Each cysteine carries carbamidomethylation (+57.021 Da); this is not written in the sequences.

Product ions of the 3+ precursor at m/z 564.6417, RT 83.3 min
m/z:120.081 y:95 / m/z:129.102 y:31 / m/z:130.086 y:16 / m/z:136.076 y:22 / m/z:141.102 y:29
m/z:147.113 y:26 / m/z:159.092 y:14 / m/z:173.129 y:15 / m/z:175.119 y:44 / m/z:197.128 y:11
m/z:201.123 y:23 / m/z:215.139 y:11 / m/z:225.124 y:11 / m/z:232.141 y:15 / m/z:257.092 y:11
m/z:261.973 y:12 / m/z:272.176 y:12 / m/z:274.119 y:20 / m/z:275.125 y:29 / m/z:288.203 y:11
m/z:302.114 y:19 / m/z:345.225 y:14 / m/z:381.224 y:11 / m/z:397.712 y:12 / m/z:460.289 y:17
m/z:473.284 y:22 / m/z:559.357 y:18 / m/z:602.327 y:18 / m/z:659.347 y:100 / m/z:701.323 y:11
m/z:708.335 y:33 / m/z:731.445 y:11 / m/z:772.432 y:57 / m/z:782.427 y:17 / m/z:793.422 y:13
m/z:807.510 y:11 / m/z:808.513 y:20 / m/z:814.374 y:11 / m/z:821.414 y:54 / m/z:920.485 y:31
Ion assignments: 175.119 y1 +R; 232.141 y2 +G; 345.225 y3 +I; 473.284 y4 +Q; 602.327 y5 +E; 659.347 y6 +G; 772.432 y7 +L; 708.335 b6; 821.414 b7 +L; 920.485 b8 +V; 793.422 a7
Peptide: VLNHEDLVLGEQIGR 99%
Modified residues: none
Chemical formula: C73H122N22O24
Monoisotopic mass: 1690.9002 Da
Protein: Tyrosine-protein kinase Fes/Fps (FES, P07332)
Species: Homo sapiens
Peptide ends: one end was not made by the enzyme
Stretches of unproven order: V1-D6

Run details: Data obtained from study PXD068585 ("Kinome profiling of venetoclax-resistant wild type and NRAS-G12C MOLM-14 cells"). The material is from Homo sapiens. The study asks how acute myeloid leukemia cells become resistant to venetoclax and gilteritinib, with RAS pathway stimulation as the suspected cause. Kinome profiling by multiplexed kinase inhibitor bead enrichment compared MOLM-14 cells with wild type or G12C-mutant NRAS, either treatment-naive or venetoclax resistant. Sample details: strain: MOLM-14; material: cells; genotype: NRAS G12C; extract: multiplexed kinase inhibitor bead enrichment. Peptides were generated by digestion with trypsin. Spectra from Q Exactive HF, fragmentation method HCD.